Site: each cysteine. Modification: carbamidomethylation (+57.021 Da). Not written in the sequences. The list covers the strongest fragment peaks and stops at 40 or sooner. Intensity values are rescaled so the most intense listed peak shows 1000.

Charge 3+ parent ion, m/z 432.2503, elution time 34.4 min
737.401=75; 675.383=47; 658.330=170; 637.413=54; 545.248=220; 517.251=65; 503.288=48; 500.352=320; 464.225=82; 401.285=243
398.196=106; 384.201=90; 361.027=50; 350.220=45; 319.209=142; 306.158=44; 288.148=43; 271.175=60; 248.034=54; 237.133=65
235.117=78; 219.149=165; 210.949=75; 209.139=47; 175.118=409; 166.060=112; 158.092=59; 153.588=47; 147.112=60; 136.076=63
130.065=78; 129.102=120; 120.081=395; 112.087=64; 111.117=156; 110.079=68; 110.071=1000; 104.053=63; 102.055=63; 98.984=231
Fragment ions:
  175.118 y1 +R
  401.285 y3 +LL
  500.352 y4 +V
  637.413 y5 +H
  319.209 y5^2
  288.148 b2 +MR
  545.248 b4 +QE
  658.330 b5 +L
  398.196 b6^2 +H
  158.092 y1-NH3
  271.175 y2-NH3
  517.251 a4
  209.139 internal HV-CO
  237.133 internal HV
  102.055 immonium E
  104.053 immonium M
  110.071 immonium H
  112.087 immonium R-NH3
Sequence: MRQELHVLLR
Estimated probability: 99%
Modified residues: none
Monoisotopic mass: 1293.7340 Da
Precursor error: -3.8 ppm
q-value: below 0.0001
Source protein: Spermidine/putrescine import ATP-binding protein PotA (potA, A0A0K2G9S3)
Observed mass: 1293.729 Da
Order not fixed by the main ion series: M1-R2, Q3-E4

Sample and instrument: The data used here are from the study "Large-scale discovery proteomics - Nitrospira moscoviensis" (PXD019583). Origin (species): Nitrospira moscoviensis. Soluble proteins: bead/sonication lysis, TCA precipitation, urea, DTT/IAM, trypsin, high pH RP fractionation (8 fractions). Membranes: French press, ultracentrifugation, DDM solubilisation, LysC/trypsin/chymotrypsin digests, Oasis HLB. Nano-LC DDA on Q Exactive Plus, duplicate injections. Sample conditions: run type: fraction series; strain: M-1; genome: NZ_CP011801.1; material: cells; medium: NOB mineral salts medium with nitrite; setting: membrane bioreactor, steady state; extract: soluble protein fraction, high pH reversed-phase fractionated; fraction: high pH fraction 6. Proteins were proteolysed with trypsin.